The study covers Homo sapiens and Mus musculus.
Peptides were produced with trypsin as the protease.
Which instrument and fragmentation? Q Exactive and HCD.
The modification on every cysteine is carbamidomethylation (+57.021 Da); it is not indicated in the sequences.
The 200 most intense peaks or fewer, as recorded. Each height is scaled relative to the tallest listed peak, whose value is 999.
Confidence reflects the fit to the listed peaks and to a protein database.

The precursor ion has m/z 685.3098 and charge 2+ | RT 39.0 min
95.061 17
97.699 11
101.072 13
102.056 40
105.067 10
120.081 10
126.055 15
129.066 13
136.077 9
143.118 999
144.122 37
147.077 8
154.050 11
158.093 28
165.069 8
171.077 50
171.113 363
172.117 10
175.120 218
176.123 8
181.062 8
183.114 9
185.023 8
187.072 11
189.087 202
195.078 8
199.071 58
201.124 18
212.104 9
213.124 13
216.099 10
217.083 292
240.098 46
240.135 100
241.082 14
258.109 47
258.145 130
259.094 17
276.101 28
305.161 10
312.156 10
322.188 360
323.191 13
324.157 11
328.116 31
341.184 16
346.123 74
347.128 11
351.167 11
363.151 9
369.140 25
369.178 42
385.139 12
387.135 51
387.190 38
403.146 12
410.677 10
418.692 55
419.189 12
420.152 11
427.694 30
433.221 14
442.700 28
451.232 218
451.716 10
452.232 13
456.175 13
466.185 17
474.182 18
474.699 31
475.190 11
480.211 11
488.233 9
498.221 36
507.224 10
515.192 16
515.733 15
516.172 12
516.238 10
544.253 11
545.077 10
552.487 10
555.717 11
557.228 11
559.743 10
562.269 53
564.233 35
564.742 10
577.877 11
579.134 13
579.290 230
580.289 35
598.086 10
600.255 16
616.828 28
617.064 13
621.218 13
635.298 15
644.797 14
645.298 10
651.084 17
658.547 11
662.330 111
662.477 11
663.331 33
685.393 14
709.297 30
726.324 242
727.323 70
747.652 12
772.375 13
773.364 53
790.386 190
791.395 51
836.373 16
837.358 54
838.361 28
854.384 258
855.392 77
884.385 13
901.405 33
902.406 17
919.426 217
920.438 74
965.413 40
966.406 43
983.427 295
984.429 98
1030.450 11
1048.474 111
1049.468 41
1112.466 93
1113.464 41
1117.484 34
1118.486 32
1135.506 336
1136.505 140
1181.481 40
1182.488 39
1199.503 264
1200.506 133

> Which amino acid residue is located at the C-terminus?
R (arginine).

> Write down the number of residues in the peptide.
11 residues in total.

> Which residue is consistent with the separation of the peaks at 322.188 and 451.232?
They sit 129.044 apart, and that matches glutamate (E) (residue mass 129.043).

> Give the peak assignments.
y1+ = 175.120, y2+ = 322.188, y3+ = 451.232, y4+ = 579.290, y5+ = 726.324, y6+ = 854.384, y6++ = 427.694, y7+ = 983.427, y8+ = 1112.466, y9+ = 1199.503, y9++ = 600.255, b2+ = 171.113, b3+ = 258.145, b4+ = 387.190, y1-NH3+ = 158.093, y2-NH3+ = 305.161, y3-H2O+ = 433.221, y4-NH3+ = 562.269, y5-CH4SO+ = 662.330, y5-NH3+ = 709.297, y6-CH4SO+ = 790.386, y6-H2O+ = 836.373, y6-NH3+ = 837.358, y6-H2O++ = 418.692, y7-CH4SO+ = 919.426, y7-H2O+ = 965.413, y7-NH3+ = 966.406, y8-CH4SO+ = 1048.474, y9-CH4SO+ = 1135.506, y9-H2O+ = 1181.481, b3-H2O+ = 240.135, b4-H2O+ = 369.178, b5-H2O+ = 498.221, b7-CH4SO+ = 727.323, b9-CH4SO+ = 984.429, a2+ = 143.118, internal IS-H2O = 183.114, internal SQ[Deamidated]-CO = 189.087, internal SQ[Deamidated]-H2O = 199.071, internal IS = 201.124, internal SQ[Deamidated] = 217.083, internal EQ-H2O = 240.098, internal Q[Deamidated]E-H2O = 241.082, internal EQ = 258.109, internal Q[Deamidated]E = 259.094, internal QM[Oxidation] = 276.101, internal SQ[Deamidated]E-H2O = 328.116, internal SQ[Deamidated]E = 346.123, internal SQ[Deamidated]EQ = 474.182, imm. Q = 101.072, imm. E = 102.056, imm. F = 120.081, a2+ iso1 = 144.122, b2+ iso1 = 172.117, y1+ iso1 = 176.123, y2+ iso1 = 323.191, internal SQ[Deamidated]E iso1 = 347.128, y3+ iso1 = 452.232, internal SQ[Deamidated]EQ iso1 = 475.190, y4+ iso1 = 580.289, y5-CH4SO+ iso1 = 663.331, y6-CH4SO+ iso1 = 791.395, y6-NH3+ iso1 = 838.361, y6+ iso1 = 855.392, y8-CH4SO+ iso1 = 1049.468, y8+ iso1 = 1113.464, y9-CH4SO+ iso1 = 1136.505, y9-H2O+ iso1 = 1182.488, y9+ iso1 = 1200.506

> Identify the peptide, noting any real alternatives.
GISQ[Deamidated]EQM[Oxidation]QEFR
Confidence in the match: 99%

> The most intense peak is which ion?
The peak at m/z 143.118 is the ion a2+, which here means the first 2 residues (GI), charge 1+, minus CO.

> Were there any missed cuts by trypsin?
None.